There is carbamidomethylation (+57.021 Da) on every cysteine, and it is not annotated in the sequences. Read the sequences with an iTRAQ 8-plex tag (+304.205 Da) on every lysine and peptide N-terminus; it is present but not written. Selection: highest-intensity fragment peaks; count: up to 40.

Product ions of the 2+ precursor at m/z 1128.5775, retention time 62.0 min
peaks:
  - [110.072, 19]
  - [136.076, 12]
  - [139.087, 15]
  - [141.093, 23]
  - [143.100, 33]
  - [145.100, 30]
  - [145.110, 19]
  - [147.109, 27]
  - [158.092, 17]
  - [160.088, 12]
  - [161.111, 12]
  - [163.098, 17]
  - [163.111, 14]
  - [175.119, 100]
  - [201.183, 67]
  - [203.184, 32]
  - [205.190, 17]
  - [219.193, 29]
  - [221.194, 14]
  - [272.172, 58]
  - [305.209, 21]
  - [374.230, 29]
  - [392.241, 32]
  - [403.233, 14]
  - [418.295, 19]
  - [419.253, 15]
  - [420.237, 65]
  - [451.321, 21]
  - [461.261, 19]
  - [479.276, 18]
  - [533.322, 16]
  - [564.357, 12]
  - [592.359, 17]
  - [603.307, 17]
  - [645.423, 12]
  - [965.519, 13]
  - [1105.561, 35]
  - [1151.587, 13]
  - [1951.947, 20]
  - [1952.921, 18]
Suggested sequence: SSLSSAQADFNQLAELDR (high)
Elemental formula: C88[13C]7H154N27[15N]O35
Calculated mass: 2255.1337 Da
Precursor error: +3.0 ppm
Cleavages seen: 8 of 17
Organism: Homo sapiens
Ion assignments:
y1+ 175.119
y9+ 1105.561
b1+ 392.241
intact tag 305.209
b2-H2O+ 461.261
b2+ 479.276
b3+ 592.359
y5+ 603.307
y1-NH3+ 158.092
y3+ 403.233
b7+ 965.519
b9+ 1151.587
a3+ 564.357

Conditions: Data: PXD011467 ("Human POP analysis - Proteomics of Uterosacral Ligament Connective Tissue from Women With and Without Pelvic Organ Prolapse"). Derived from Homo sapiens. Sample conditions: material: uterosacral ligament connective tissue. Digestion of the proteins employed trypsin. These spectra were measured on Q Exactive.